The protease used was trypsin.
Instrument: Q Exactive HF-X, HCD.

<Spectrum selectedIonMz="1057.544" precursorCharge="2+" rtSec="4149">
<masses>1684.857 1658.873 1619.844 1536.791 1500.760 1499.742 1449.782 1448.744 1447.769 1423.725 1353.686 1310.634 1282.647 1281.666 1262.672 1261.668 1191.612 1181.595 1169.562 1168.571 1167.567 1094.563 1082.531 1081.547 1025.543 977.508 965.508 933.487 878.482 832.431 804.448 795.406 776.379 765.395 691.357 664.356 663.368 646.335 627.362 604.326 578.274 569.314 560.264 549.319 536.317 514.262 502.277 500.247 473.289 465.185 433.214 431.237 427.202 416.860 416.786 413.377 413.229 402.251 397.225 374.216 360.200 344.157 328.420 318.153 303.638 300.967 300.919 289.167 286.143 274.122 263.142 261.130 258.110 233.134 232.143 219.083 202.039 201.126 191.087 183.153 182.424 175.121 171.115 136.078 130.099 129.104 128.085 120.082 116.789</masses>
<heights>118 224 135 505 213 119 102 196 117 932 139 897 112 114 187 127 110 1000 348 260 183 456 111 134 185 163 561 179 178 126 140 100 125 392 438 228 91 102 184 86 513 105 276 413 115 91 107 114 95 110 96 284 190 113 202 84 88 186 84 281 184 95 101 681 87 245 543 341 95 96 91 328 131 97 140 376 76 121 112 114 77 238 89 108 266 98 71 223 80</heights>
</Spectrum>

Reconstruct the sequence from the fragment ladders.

The precursor m/z of 1057.544 at charge 2+ translates to a neutral mass of 2113.073 Da.

y ladder from the C-terminus, baseline water + proton = 19.018:
y1 175.121: +156.103 = R
y2 289.167: +114.046 = N
y3 402.251: +113.084 = L/I
y4 549.319: +147.068 = F
y5 664.356: +115.037 = D
y6 765.395: +101.039 = T
y7 878.482: +113.087 = L/I
y8 965.508: +87.026 = S
y9 1094.563: +129.055 = E
y10 1181.595: +87.032 = S
y11 1310.634: +129.039 = E
y12 1423.725: +113.091 = L/I
y13 1536.791: +113.066 = L/I
End of the y ladder to MH+: 577.29 = an unread stretch

b series read N-terminus first; origin at a proton (1.007):
b2 219.083: +218.076 = a gap (could be A + M(+15.99), or M + S, in either order)
b3 318.153: +99.070 = V
b4 431.237: +113.084 = L/I
b5 578.274: +147.037 = M(+15.99)
b6 691.357: +113.083 = L/I
b7 804.448: +113.091 = L/I
b8 933.487: +129.039 = E

So far the sequence reads {218.076}VLM[+15.9949]LLESESLTDFLNR, with masses in place of the unread parts. Read L as L or I.

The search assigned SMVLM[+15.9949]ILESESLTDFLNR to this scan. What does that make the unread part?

The gap of 218.076 is SM, calculated 218.073.
Whole peptide: calculated 2113.044 Da, measured 2113.073.

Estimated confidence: confident, 99%
Peak assignments:
m/z 175.121: y1
m/z 289.167: y2
m/z 402.251: y3
m/z 549.319: y4
m/z 664.356: y5
m/z 765.395: y6
m/z 878.482: y7
m/z 965.508: y8
m/z 1094.563: y9
m/z 1181.595: y10
m/z 1310.634: y11
m/z 1423.725: y12
m/z 1536.791: y13
m/z 219.083: b2
m/z 318.153: b3
m/z 431.237: b4
m/z 578.274: b5
m/z 691.357: b6
m/z 804.448: b7
m/z 933.487: b8
m/z 646.335: y5-H2O
m/z 1619.844: y14-CH4SO
m/z 413.229: b4-H2O
m/z 560.264: b5-H2O
m/z 627.362: b6-CH4SO
m/z 191.087: a2
m/z 663.368: a6
m/z 1025.543: prec-CH4SO++
m/z 201.126: int. SL
m/z 233.134: int. LM[+15.9949]-CO
m/z 261.130: int. LM[+15.9949]
m/z 360.200: int. VLM[+15.9949]
m/z 374.216: int. LM[+15.9949]I
m/z 120.082: immonium F